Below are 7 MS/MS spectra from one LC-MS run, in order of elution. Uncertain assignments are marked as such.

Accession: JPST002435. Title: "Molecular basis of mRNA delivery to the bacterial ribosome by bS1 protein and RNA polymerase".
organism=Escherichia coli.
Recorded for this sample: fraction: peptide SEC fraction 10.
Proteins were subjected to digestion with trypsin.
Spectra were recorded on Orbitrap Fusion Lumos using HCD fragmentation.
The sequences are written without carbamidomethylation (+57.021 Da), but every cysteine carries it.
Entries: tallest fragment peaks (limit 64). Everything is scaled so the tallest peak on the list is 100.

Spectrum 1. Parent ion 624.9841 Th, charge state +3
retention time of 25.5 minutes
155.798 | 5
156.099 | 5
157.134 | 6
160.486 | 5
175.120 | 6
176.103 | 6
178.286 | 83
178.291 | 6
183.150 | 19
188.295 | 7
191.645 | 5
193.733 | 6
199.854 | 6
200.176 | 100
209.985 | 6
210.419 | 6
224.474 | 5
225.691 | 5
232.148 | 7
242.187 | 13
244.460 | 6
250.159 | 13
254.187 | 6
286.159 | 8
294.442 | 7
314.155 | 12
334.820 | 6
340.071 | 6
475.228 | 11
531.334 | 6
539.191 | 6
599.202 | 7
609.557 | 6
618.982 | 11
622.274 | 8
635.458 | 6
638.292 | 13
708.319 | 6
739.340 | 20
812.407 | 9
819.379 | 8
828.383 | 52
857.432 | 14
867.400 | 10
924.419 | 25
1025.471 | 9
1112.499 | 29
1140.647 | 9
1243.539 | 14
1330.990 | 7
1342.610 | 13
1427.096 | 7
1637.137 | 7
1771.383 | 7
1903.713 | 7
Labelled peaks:
175.120 y1
475.228 y4
638.292 y5
739.340 y6
867.400 y7
924.419 y8
1025.471 y9
1112.499 y10
1243.539 y11
622.274 y11(2+)
1342.610 y12
Best hit: GDKVKVMSTGQTYNADR selected as M+3 99%
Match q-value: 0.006
Species: Escherichia coli
Precursor neutral mass: 1871.930 Da (M+3 peak)
Order taken from the database: G1-K5, N14-D16

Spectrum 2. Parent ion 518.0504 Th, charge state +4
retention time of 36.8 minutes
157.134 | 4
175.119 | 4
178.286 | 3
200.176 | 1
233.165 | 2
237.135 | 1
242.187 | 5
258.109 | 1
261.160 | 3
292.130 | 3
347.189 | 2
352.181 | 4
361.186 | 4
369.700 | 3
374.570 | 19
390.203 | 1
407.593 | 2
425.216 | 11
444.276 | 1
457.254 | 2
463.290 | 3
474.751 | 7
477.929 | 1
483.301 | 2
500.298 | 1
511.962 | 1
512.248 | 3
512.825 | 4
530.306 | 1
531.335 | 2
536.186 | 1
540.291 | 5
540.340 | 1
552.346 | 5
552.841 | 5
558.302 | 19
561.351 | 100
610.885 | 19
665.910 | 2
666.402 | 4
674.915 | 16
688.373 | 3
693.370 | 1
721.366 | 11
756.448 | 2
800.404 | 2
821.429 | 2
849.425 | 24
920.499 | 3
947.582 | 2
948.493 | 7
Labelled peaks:
175.119 y1
463.290 y7(2+)
512.825 y8(2+)
561.351 y9(2+)
374.570 y9(3+)
610.885 y10(2+)
407.593 y10(3+)
674.915 y11(2+)
756.448 y12(2+)
457.254 b5
558.302 b6
721.366 b7
361.186 b7(2+)
849.425 b8
425.216 b8(2+)
948.493 b9
474.751 b9(2+)
552.346 y9-H2O(2+)
552.841 y9-NH3(2+)
665.910 y11-H2O(2+)
666.402 y11-NH3(2+)
540.291 b6-H2O
352.181 b7-H2O(2+)
530.306 a6
693.370 a7
821.429 a8
920.499 a9
292.130 internal YQ
Best hit: RVGGSTYQVPVE(me)VRPVRR 20% or RVGGSTYQVPVEVR(me)PVRR 10% or RVGGSTYQVPVEVRPVR(me)R 10%
Positional isomers that this scan does not fully resolve.
Precursor neutral mass: 2068.172 Da

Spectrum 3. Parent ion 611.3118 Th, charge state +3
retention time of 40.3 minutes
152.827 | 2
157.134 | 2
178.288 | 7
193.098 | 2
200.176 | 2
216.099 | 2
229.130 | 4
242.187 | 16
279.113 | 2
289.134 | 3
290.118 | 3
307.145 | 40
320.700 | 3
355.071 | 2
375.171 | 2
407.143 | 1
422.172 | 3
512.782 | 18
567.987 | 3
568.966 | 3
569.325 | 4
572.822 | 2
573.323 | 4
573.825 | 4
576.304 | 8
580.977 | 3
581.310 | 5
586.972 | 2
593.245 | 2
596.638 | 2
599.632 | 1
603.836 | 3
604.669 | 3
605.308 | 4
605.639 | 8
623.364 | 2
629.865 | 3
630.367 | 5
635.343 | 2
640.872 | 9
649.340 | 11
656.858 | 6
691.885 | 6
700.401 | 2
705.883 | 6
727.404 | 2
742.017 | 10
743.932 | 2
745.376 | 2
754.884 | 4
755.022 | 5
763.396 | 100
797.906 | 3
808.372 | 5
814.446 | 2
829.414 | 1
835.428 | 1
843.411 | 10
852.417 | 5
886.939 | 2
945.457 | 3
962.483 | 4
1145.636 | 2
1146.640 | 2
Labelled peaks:
307.145 y2
422.172 y3
808.372 y6
320.700 b5(2+)
512.782 b9(2+)
569.325 b10(2+)
649.340 b11(2+)
705.883 b12(2+)
763.396 b13(2+)
843.411 b14(2+)
289.134 y2-H2O
290.118 y2-NH3
829.414 y14-H2O(2+)
623.364 b5-NH3
754.884 b13-NH3(2+)
605.308 precursor-H2O(3+)
605.639 precursor-NH3(3+)
Best hit: RLE(me)ARPTADLCIDCK 40% or RLEAR(me)PTADLCIDCK 25% or R(me)LEARPTADLCIDCK 25%
Positional isomers that this scan does not fully resolve.
Species: Escherichia coli
Precursor neutral mass: 1830.914 Da

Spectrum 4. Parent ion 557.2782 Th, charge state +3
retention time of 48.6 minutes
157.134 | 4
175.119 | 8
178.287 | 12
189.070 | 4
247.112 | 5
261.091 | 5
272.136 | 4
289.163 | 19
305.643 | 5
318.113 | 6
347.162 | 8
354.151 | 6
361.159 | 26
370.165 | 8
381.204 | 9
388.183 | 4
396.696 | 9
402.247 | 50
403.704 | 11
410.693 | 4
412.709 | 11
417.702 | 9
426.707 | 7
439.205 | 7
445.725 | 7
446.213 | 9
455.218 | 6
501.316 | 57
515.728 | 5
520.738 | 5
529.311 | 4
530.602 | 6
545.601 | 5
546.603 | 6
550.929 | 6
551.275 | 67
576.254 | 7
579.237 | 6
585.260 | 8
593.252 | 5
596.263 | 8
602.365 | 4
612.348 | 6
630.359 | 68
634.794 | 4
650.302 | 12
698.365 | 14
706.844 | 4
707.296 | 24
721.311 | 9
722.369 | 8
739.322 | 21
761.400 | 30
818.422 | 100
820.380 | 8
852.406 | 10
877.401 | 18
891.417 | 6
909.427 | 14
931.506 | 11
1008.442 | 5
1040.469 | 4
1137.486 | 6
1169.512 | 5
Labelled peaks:
175.119 y1
289.163 y2
402.247 y3
501.316 y4
630.359 y5
761.400 y6
381.204 y6(2+)
818.422 y7
931.506 y8
698.365 y12(2+)
739.322 b6
370.165 b6(2+)
852.406 b7
426.707 b7(2+)
909.427 b8
455.218 b8(2+)
1040.469 b9
520.738 b9(2+)
1169.512 b10
585.260 b10(2+)
634.794 b11(2+)
272.136 y2-NH3
612.348 y5-H2O
593.252 b5-H2O
721.311 b6-H2O
361.159 b6-H2O(2+)
417.702 b7-H2O(2+)
891.417 b8-H2O
446.213 b8-H2O(2+)
576.254 b10-H2O(2+)
247.112 a2
551.275 precursor-H2O(3+)
189.070 internal GM
261.091 internal ME
318.113 internal GME
Best hit: E(me)MAHQQIGMEVLNR 85%
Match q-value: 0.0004
Species: Escherichia coli
Precursor neutral mass: 1668.813 Da
Order taken from the database: E1-M2, A3-Q6

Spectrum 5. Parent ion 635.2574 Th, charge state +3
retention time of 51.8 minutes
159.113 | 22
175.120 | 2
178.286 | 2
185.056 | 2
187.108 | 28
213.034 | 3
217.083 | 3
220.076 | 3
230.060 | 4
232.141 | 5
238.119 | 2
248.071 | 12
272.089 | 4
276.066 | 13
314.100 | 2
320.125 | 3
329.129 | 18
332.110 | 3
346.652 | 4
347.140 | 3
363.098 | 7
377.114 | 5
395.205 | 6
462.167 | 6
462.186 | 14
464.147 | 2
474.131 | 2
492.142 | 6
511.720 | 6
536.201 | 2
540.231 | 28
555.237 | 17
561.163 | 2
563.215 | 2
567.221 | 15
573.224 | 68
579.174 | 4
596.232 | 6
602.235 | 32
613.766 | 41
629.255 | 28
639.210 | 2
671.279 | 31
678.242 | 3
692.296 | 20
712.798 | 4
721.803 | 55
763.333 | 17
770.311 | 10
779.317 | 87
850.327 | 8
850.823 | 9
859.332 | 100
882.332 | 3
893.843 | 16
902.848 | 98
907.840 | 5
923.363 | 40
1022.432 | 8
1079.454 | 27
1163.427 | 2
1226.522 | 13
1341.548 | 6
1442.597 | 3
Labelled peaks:
175.120 y1
232.141 y2
395.205 y3
555.237 y4
692.296 y5
346.652 y5(2+)
763.333 y6
923.363 y7
462.186 y7(2+)
1022.432 y8
511.720 y8(2+)
1079.454 y9
540.231 y9(2+)
1226.522 y10
613.766 y10(2+)
1341.548 y11
671.279 y11(2+)
1442.597 y12
721.803 y12(2+)
779.317 y13(2+)
859.332 y14(2+)
573.224 y14(3+)
902.848 y15(2+)
602.235 y15(3+)
187.108 b2
347.140 b3
462.167 b4
563.215 b5
678.242 b6
882.332 b8
712.798 y12-H2O(2+)
770.311 y13-H2O(2+)
850.327 y14-H2O(2+)
850.823 y14-NH3(2+)
893.843 y15-H2O(2+)
329.129 b3-H2O
159.113 a2
629.255 precursor-H2O(3+)
217.083 internal DT
220.076 internal SC-CO
230.060 internal SC-H2O
248.071 internal SC
276.066 internal CD
314.100 internal DTD-H2O
320.125 internal DFG
332.110 internal DTD
363.098 internal SCD
377.114 internal CDT
464.147 internal SCDT
492.142 internal CDTD
Best hit: VSCDTDFGVCAHCYGR 99%
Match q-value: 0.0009
Species: Escherichia coli
Precursor neutral mass: 1902.750 Da
Specificity: one end was not made by the enzyme
Order taken from the database: none

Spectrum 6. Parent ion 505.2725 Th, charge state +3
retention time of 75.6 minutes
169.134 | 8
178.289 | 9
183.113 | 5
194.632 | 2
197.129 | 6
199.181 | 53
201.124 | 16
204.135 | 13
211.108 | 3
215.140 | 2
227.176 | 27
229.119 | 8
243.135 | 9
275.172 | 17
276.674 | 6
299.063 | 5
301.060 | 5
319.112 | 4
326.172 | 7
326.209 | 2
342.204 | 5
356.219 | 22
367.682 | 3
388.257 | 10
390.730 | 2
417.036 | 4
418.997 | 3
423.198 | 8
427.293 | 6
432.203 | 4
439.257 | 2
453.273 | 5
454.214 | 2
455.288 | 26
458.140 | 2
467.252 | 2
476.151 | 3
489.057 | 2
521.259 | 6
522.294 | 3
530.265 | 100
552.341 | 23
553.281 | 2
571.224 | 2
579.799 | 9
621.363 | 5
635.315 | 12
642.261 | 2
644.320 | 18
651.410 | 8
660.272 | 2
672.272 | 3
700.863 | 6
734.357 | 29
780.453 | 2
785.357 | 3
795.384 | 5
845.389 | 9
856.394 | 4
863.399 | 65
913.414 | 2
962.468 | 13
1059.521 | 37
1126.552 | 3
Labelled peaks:
734.357 y7
367.682 y7(2+)
863.399 y8
432.203 y8(2+)
962.468 y9
229.119 b2
342.204 b3
439.257 b4
552.341 b5
651.410 b6
780.453 b7
845.389 y8-H2O
423.198 y8-H2O(2+)
211.108 b2-H2O
201.124 a2
Best hit: DLLPLVEGCTVST(-h2o)K 15% or DLLPLVEGCTVS(-h2o)TK 10% or DLLPLVEGCT(-h2o)VSTK 10%
Positional isomers that this scan does not fully resolve.
Precursor neutral mass: 1512.796 Da

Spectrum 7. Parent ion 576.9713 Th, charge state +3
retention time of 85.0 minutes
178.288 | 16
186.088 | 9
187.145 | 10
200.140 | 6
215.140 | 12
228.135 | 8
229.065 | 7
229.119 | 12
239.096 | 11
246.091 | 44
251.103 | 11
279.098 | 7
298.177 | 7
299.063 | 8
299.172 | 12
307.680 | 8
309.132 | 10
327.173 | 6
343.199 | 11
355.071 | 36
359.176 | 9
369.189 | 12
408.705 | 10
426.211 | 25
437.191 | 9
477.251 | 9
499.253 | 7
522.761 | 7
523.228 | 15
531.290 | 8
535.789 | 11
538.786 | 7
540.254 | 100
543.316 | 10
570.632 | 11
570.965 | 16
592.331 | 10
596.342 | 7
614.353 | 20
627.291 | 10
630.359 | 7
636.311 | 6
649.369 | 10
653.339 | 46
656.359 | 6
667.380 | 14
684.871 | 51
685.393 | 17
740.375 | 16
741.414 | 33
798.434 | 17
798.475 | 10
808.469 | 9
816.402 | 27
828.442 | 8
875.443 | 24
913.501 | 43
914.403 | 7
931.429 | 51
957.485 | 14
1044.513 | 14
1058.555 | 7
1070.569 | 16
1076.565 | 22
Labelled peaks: -
Best hit: no confident match
Precursor neutral mass: 1727.892 Da